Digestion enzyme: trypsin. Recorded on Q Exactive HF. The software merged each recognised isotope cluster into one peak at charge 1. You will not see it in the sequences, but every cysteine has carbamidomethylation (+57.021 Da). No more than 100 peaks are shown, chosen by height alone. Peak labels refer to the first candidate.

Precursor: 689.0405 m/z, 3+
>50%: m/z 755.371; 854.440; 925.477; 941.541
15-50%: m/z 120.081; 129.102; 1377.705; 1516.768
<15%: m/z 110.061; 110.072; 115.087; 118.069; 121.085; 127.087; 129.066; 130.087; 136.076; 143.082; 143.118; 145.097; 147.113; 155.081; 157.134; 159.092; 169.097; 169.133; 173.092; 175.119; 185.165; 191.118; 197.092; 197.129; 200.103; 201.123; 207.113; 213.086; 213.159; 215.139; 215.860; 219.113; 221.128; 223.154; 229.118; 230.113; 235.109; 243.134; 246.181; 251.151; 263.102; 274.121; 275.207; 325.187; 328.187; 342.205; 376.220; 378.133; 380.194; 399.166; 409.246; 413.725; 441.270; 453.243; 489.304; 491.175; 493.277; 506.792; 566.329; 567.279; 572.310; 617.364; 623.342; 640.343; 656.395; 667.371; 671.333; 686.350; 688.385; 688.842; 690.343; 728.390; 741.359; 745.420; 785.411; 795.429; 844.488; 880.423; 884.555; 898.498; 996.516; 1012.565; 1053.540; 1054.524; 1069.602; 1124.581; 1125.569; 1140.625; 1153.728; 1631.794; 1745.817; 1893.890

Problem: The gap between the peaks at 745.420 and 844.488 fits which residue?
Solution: The difference is 99.068, which corresponds to valine (V), residue mass 99.068.

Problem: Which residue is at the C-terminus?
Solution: K = lysine.

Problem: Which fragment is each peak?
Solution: 147.11: y1+, 376.22: y3+, 489.30: y4+, 617.36: y5+, 745.42: y6+, 844.49: y7+, 941.54: y8+, 506.79: y9++, 1069.60: y10+, 1140.63: y11+, 251.15: b2+, 380.19: b3+, 493.28: b4+, 640.34: b5+, 755.37: b6+, 854.44: b7+, 925.48: b8+, 996.52: b9+, 1053.54: b10+, 1124.58: b11+, 129.10: y1-H2O+, 130.09: y1-NH3+, 728.39: y6-NH3+, 223.15: a2+, 115.09: AA-CO internal, 129.07: AG internal, 143.08: AA internal, 169.10: AP internal, 169.13: PV-CO internal, 197.13: PV internal, 200.10: AAG internal, 215.14: IT internal, 230.11: TQ internal, 235.11: FD-CO internal, 243.13: IE internal, 263.10: FD internal, 325.19: PVQ internal, 453.24: PVQQ internal, 566.33: PVQQI internal, 110.07: imm H, 120.08: imm F, 121.09: imm F M+1

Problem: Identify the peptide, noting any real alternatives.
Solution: HIEIFDVAAGAPVQQITQK (0.99)

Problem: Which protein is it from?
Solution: Dipeptidylpeptidase IV N-terminal domain-containing protein (BRADI_3g35680v3, A0A2K2D1E8), residues 326 to 344.